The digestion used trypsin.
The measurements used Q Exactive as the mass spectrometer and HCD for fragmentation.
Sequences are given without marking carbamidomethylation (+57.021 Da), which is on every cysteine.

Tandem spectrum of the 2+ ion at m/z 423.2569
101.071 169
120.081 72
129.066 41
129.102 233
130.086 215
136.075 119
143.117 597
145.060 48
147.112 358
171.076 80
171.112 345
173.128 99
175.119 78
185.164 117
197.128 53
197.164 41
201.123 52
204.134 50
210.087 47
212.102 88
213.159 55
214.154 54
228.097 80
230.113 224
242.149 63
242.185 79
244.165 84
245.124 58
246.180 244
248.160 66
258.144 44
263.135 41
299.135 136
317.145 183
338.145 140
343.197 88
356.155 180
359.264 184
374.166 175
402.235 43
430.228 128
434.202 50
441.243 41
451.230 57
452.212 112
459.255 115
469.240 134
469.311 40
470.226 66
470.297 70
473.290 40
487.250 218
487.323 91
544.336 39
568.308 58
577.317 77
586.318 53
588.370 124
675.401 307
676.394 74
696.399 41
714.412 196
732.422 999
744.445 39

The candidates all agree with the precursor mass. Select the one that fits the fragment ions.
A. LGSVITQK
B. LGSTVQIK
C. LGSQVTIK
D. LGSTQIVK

Choice D (LGSTQIVK).

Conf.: 99%
Annotated peaks: 732.422 [y7]; 143.117 [a2]; 147.112 [y1]; 171.112 [b2]; 675.401 [y6]; 246.180 [y2]; 129.102 [y1-H2O]; 230.113 [int. TQ]; 487.250 [b5]; 130.086 [y1-NH3]; 714.412 [y7-H2O]; 359.264 [y3]; 317.145 [int. STQ]; 374.166 [int. GSTQ]; 101.071 [Imm-Q]; 299.135 [int. STQ-H2O]; 469.240 [b5-H2O]; 430.228 [int. STQI]; 588.370 [y5]; 185.164 [int. IV-CO]; 459.255 [a5]; 487.323 [y4]; 212.102 [int. TQ-H2O]; 343.197 [int. TQI]; 244.165 [y4^2]; 470.297 [y4-NH3]; 470.226 [b5-NH3]; 242.149 [int. QI]; 213.159 [int. IV]; 214.154 [int. QI-CO]; 145.060 [int. GS]; 258.144 [b3]; 469.311 [y4-H2O]